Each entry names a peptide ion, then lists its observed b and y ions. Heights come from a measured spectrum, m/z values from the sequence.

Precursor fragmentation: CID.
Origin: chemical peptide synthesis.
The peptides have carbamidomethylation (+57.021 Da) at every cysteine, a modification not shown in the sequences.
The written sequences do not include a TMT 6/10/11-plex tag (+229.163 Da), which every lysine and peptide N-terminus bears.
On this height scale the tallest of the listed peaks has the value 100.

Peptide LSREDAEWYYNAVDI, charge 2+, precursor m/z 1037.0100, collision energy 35
515.772 2 b7²⁺
531.277 5 y5
586.387 2 b3
608.812 4 b8²⁺
690.343 12 b9²⁺
694.341 2 y6
715.430 2 b4
771.875 8 b10²⁺
828.896 40 b11²⁺
830.457 23 b5
857.404 2 y7
864.415 70 b12²⁺
865.886 7 y14²⁺
901.494 7 b6
913.949 46 b13²⁺
971.463 100 b14²⁺
1216.616 7 b8
1243.563 1 y10
1379.679 8 b9
1542.743 5 b10
1656.786 1 b11

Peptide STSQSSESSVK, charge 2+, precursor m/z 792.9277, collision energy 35
317.202 22 b1
376.276 91 y1
389.729 16 y5²⁺
418.250 20 b2
433.245 2 y6²⁺
475.344 33 y2
476.761 4 y7²⁺
505.282 22 b3
562.376 36 y3
584.306 4 y9²⁺
633.341 40 b4
634.830 13 y10²⁺
649.408 100 y4
720.373 33 b5
778.451 67 y5
807.405 11 b6
865.483 36 y6
936.447 67 b7
952.515 67 y7
1023.479 33 b8
1080.573 20 y8
1110.511 31 b9
1167.605 36 y9
1209.580 58 b10
1268.653 24 y10

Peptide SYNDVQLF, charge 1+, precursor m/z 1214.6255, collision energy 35
480.266 4 b2
594.308 8 b3
709.335 100 b4
808.404 43 b5
936.462 100 b6
1049.547 87 b7

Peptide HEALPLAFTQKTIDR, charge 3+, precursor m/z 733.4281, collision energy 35
248.639 1 b2²⁺
284.158 1 b3²⁺
290.146 1 y2
340.700 2 b4²⁺
367.229 8 b1
389.226 3 b5²⁺
403.230 3 y3
431.271 2 y5²⁺
445.768 7 b6²⁺
481.287 4 b7²⁺
495.301 1 y6²⁺
496.272 13 b2
504.278 4 y4
545.825 6 y7²⁺
554.821 4 b8²⁺
567.309 16 b3
605.345 3 b9²⁺
619.359 4 y8²⁺
654.877 5 y9²⁺
669.374 2 b10²⁺
680.393 36 b4
711.419 11 y10²⁺
759.946 35 y11²⁺
816.488 6 y12²⁺
848.003 11 b11²⁺
852.006 35 y13²⁺
861.536 2 y5
890.530 5 b6
898.527 5 b12²⁺
916.528 41 y14²⁺
955.069 1 b13²⁺
961.567 8 b7
989.594 5 y6
1012.583 100 b14²⁺
1090.642 5 y7
1108.635 4 b8
1237.710 10 y8
1308.747 22 y9
1337.741 1 b10
1518.884 6 y11

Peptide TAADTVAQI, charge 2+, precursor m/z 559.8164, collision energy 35
260.160 8 y2
331.218 8 b1
402.255 1 b2
430.266 76 y4
473.292 2 b3
531.314 100 y5
588.319 2 b4
689.367 6 b5
788.435 44 b6
859.472 24 b7
987.531 2 b8

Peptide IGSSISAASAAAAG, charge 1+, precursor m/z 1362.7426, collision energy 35
400.276 1 b2
487.308 4 b3
574.340 12 b4
687.424 17 b5
774.456 22 b6
845.493 29 b7
916.530 50 b8
1003.562 38 b9
1074.599 40 b10
1145.636 95 b11
1216.673 100 b12
1287.711 89 b13

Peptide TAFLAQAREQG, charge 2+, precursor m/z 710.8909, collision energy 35
331.218 36 b1
333.140 1 y3
402.255 49 b2
489.242 12 y4
544.824 64 b8²⁺
549.323 91 b3
560.279 26 y5
609.346 55 b9²⁺
662.407 100 b4
673.375 76 b10²⁺
688.337 72 y6
733.445 60 b5
759.374 83 y7
861.503 66 b6
872.458 72 y8
932.540 32 b7
1019.527 71 y9
1088.641 3 b8
1090.564 79 y10
1217.684 2 b9

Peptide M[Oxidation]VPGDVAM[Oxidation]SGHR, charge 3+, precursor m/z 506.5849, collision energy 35
175.119 11 y1
302.137 17 y5²⁺
312.178 11 y2
337.656 33 y6²⁺
369.199 28 y3
377.206 6 b1
387.190 50 y7²⁺
444.703 6 y8²⁺
456.231 67 y4
473.214 11 y9²⁺
476.274 72 b2
521.740 17 y10²⁺
571.275 6 y11²⁺
603.267 61 y5
630.348 11 b4
672.318 28 b11²⁺
674.304 67 y6
745.375 100 b5
773.372 6 y7
844.444 33 b6
915.481 11 b7

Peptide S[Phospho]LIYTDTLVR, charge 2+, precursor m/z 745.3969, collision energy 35
274.187 2 y2
387.271 3 y3
397.169 12 b1
488.319 100 y4
490.774 1 y8²⁺
510.253 1 b2
603.346 9 y5
623.337 24 b3
704.394 23 y6
786.400 10 b4
867.457 38 y7
887.448 2 b5
980.541 19 y8
1002.475 40 b6
1093.625 31 y9
1103.522 2 b7
1216.606 7 b8
1315.675 8 b9

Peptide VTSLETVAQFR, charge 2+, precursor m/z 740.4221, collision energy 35
322.187 5 y2
329.239 33 b1
361.203 4 y6²⁺
430.286 19 b2
450.246 4 y3
517.318 19 b3
521.283 15 y4
620.352 10 y5
630.402 22 b4
721.399 49 y6
759.445 42 b5
850.442 28 y7
860.493 30 b6
959.561 22 b7
963.526 18 y8
1030.598 28 b8
1050.558 35 y9
1151.605 100 y10
1158.657 20 b9
1305.725 11 b10

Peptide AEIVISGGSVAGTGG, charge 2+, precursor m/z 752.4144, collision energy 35
291.130 8 y4
301.207 8 b1
362.167 25 y5
543.334 42 b3
605.289 8 y8
642.402 100 b4
662.310 25 y9
755.486 33 b5
842.518 25 b6
862.427 25 y11
899.540 25 b7
956.561 8 b8
961.495 17 y12
1043.593 17 b9
1142.662 67 b10
1203.622 8 y14
1213.699 58 b11
1270.720 17 b12